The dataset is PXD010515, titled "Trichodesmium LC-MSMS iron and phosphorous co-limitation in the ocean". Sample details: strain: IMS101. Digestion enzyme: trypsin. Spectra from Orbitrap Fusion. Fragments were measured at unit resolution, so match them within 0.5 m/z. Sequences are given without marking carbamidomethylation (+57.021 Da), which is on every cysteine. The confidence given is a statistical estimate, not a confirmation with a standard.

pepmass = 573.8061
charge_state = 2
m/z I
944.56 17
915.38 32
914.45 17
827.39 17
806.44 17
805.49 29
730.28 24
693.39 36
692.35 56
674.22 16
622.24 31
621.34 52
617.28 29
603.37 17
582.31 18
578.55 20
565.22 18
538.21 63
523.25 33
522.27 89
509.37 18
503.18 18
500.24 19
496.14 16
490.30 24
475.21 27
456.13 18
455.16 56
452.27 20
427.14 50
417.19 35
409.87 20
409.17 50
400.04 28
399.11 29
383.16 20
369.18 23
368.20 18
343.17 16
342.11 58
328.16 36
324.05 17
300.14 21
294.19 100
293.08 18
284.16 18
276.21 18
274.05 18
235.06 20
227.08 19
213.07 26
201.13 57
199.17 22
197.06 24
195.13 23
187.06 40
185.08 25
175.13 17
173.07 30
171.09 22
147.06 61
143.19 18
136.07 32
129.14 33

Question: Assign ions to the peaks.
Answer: 147.06 = y1+ +K, 294.19 = y2+ +F, 409.17 = y3+ +D, 522.27 = y4+ +I, 621.34 = y5+ +V, 692.35 = y6+ +A, 805.49 = y7+ +L, 213.07 = b2+ +[Gln->pyro-Glu]-QT, 342.11 = b3+ +E, 455.16 = b4+ +L, 129.14 = y1-H2O+, 276.21 = y2-H2O+, 603.37 = y5-H2O+, 195.13 = b2-H2O+, 324.05 = b3-H2O+, 185.08 = a2+, 456.13 = b4+ 13C, 523.25 = y4+ 13C, 806.44 = y7+ 13C

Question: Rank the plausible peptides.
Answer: [Gln->pyro-Glu]-QTELAVIDFK, probability 0.99

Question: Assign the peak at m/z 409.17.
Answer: m/z 409.17: y3+, the last 3 residues (DFK), charge 1+.

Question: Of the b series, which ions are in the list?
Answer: b2, b3 and b4.

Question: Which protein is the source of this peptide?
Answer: Lysozyme (Tery_4180, Q10X39), residues 206 to 215.